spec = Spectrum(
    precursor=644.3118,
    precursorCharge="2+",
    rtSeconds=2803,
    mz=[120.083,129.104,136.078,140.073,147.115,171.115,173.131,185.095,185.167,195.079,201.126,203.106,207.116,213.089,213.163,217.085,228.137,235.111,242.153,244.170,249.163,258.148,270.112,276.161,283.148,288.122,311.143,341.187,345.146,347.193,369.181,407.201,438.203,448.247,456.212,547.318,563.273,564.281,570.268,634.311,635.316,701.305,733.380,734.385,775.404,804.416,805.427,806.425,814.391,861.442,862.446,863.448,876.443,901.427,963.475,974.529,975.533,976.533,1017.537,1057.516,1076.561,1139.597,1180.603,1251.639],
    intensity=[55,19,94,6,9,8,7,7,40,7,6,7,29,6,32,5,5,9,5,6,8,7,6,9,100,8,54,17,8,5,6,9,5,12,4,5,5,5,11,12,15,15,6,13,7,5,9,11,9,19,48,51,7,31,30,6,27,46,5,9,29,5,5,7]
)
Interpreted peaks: 147.115 is y1; 276.161 is y2; 407.201 is y3; 570.268 is y4; 701.305 is y5; 814.391 is y6; 901.427 is y7; 1057.516 is y9; 288.122 is b3; 129.104 is y1-H2O; 258.148 is y2-H2O; 213.089 is b2-H2O; 270.112 is b3-H2O; 369.181 is b4-H2O; 456.212 is b5-H2O; 203.106 is a2; 136.078 is imm. Y
Match: ETGVSIMYMEK
Estimated confidence: very strong, 99%
Bond coverage: 9 of 10; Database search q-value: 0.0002; Protein match: Methionyl-tRNA formyltransferase (fmt, A0AAW8R7H3); Observed mass: 1286.609 Da; Order not fixed by the main ion series: E1-T2
Looks chimeric with: FYIGAVADTAEK [z=2] - 311.143 is b2; 448.247 is y4; 563.273 is y5; 634.311 is y6; 733.380 is y7; 804.416 is y8; 861.442 is y9; 974.529 is y10

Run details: The sample: material: bacterial cells; medium: meat simulation medium; time: exponential growth phase. The digest was prepared with trypsin. Spectra were acquired by HCD fragmentation; the instrument was Q Exactive HF-X.